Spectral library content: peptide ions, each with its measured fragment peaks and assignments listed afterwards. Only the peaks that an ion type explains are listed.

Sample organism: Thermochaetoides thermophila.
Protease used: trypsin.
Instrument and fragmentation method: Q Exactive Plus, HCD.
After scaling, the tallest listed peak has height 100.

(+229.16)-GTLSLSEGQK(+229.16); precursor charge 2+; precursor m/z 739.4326
  230.169 100.0 "whole tag"
  287.191 14.7 "b1+"
  360.243 7.9 "a2+"
  376.274 42.2 "y1+"
  388.238 32.0 "b2+"
  473.326 20.7 "a3+"
  501.321 26.7 "b3+"
  504.333 8.6 "y2+"
  560.360 7.9 "a4+"
  561.354 46.3 "y3+"
  588.355 37.5 "b4+"
  673.443 9.8 "a5+"
  683.429 7.3 "b5-H2O+"
  690.397 18.4 "y4+"
  701.439 29.7 "b5+"
  730.431 37.2 "prec-H2O++"
  730.930 42.2 "prec-H2O++ M+1"
  777.428 45.5 "y5+"
  788.471 19.7 "b6+"
  889.517 7.0 "a7+"
  890.512 31.5 "y6+"
  899.497 6.1 "b7-H2O+"
  917.514 31.4 "b7+"
  974.531 10.7 "b8+"
  977.544 40.0 "y7+"
  1090.633 14.8 "y8+"
  1102.589 18.2 "b9+"
  1191.672 9.8 "y9+"
How sure: 0.99

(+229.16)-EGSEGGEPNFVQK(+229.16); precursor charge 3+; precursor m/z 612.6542
  102.055 2.5 "immonium E"
  120.080 17.0 "immonium F"
  184.108 6.0 "internal PN-CO"
  187.071 2.7 "internal EG"
  212.102 30.1 "internal PN"
  230.170 13.0 "whole tag"
  234.123 1.5 "internal NF-CO"
  244.092 1.6 "internal EGG"
  244.156 2.7 "y2-NH3++"
  262.118 1.5 "internal NF"
  359.171 12.0 "internal PNF"
  359.210 3.2 "b1+"
  376.275 33.9 "y1+"
  416.233 2.2 "b2+"
  458.239 1.8 "internal PNFV"
  472.772 1.7 "y6-NH3++"
  481.286 8.4 "y6++"
  485.254 1.8 "b3-H2O+"
  486.324 4.2 "y2-H2O+"
  487.306 13.0 "y2-NH3+"
  503.266 4.1 "b3+"
  504.333 78.4 "y2+"
  565.317 5.9 "y8-H2O++"
  603.402 39.0 "y3+"
  604.315 2.3 "a4+"
  632.307 10.7 "b4+"
  689.330 8.9 "b5+"
  718.355 2.4 "a6+"
  728.341 2.0 "b6-H2O+"
  746.351 22.0 "b6+"
  750.470 15.0 "y4+"
  847.398 28.0 "a7+"
  847.480 1.6 "y5-NH3+"
  857.384 3.7 "b7-H2O+"
  864.514 7.5 "y5+"
  875.393 100.0 "b7+"
  944.535 2.5 "y6-NH3+"
  961.565 4.4 "y6+"
  1058.495 2.7 "a9+"
  1068.474 1.4 "b9-H2O+"
  1069.467 2.7 "b9-NH3+"
  1086.488 21.5 "b9+"
  1205.559 2.7 "a10+"
  1233.557 3.9 "b10+"
How sure: 0.99

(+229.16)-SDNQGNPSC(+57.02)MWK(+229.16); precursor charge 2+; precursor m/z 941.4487
  159.091 4.8 "immonium W"
  230.170 76.0 "whole tag"
  289.207 5.6 "a1+"
  317.201 9.6 "b1+"
  376.274 45.2 "y1+"
  432.228 49.6 "b2+"
  476.161 3.4 "internal PSC(+57.02)M"
  546.271 19.2 "b3+"
  562.353 32.2 "y2+"
  646.333 16.6 "a4+"
  674.328 20.4 "b4+"
  693.394 19.6 "y3+"
  731.349 20.1 "b5+"
  817.397 25.2 "a6+"
  828.371 8.3 "b6-NH3+"
  845.393 80.0 "b6+"
  853.421 14.5 "y4+"
  932.445 34.0 "prec-H2O++"
  932.940 88.1 "prec-NH3++"
  1001.488 5.0 "a8+"
  1019.505 4.3 "y6-H2O+"
  1029.479 5.4 "b8+"
  1037.509 100.0 "y6+"
  1151.547 12.4 "y7+"
  1161.511 8.1 "a9+"
  1171.497 3.6 "b9-H2O+"
  1189.509 13.5 "b9+"
  1208.574 25.7 "y8+"
  1292.550 5.0 "a10+"
  1319.590 4.1 "y9-NH3+"
  1320.542 17.0 "b10+"
  1336.634 6.5 "y9+"
  1450.676 15.7 "y10+"
  1506.623 5.8 "b11+"
  1507.624 6.0 "b11+ M+1"
  1548.665 4.1 "y11-NH3+"
  1565.697 5.5 "y11+"
How sure: 0.99

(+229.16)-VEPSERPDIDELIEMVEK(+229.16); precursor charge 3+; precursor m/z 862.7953
  213.087 5.5 "internal PD"
  230.170 66.2 "whole tag"
  243.134 4.8 "internal EL"
  301.242 11.3 "a1+"
  329.238 18.6 "b1+"
  359.212 36.1 "y4-H2O++"
  376.274 41.7 "y1+"
  430.284 5.7 "a2+"
  441.197 5.5 "internal PDID"
  458.280 38.7 "b2+"
  464.257 19.9 "b6++"
  505.317 35.5 "y2+"
  570.297 79.3 "b8++"
  604.385 29.6 "y3+"
  626.838 4.8 "b9++"
  642.367 4.6 "b4+"
  684.353 100.0 "b10++"
  735.429 35.1 "y4+"
  740.362 4.6 "b11-NH3++"
  748.874 31.2 "b11++"
  771.409 12.1 "b5+"
  805.416 30.2 "b12++"
  846.457 3.8 "y5-H2O+"
  856.793 23.6 "prec-H2O+++"
  908.492 9.6 "y13++"
  910.491 16.9 "b6-NH3+"
  926.479 54.7 "b14++"
  963.998 7.7 "y14-H2O++"
  977.552 21.5 "y6+"
  992.000 24.8 "b15++"
  1041.533 15.5 "b16++"
  1065.052 50.7 "y16++"
  1106.057 19.0 "b17++"
  1120.576 6.1 "y17-H2O++"
  1122.551 5.8 "b8-NH3+"
  1129.575 20.3 "y17++"
  1139.590 5.8 "b8+"
  1219.678 30.7 "y8+"
  1334.702 6.7 "y9+"
  1447.790 13.9 "y10+"
How sure: 0.99

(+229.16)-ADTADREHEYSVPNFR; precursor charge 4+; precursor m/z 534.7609
  102.055 10.4 "immonium E"
  110.071 22.8 "immonium H"
  120.081 31.1 "immonium F"
  136.075 43.3 "immonium Y"
  175.119 21.9 "y1+"
  212.102 11.0 "internal PN"
  230.170 15.7 "whole tag"
  267.144 40.6 "y4++"
  322.186 8.2 "y2+"
  359.170 6.0 "internal PNF"
  375.853 11.7 "b8+++"
  416.233 22.7 "b2+"
  418.868 36.9 "b9+++"
  436.229 25.8 "y3+"
  473.221 13.7 "b10+++"
  494.748 19.0 "b7++"
  502.233 18.7 "b11+++"
  516.255 20.3 "y4-NH3+"
  563.277 97.5 "b8++"
  627.798 100.0 "b9++"
  632.351 15.9 "y5+"
  709.330 33.8 "b10++"
  719.380 43.6 "y6+"
  743.841 77.5 "b11-H2O++"
  752.846 59.8 "b11++"
  802.379 6.3 "b12++"
  882.446 15.4 "y7+"
How sure: 0.99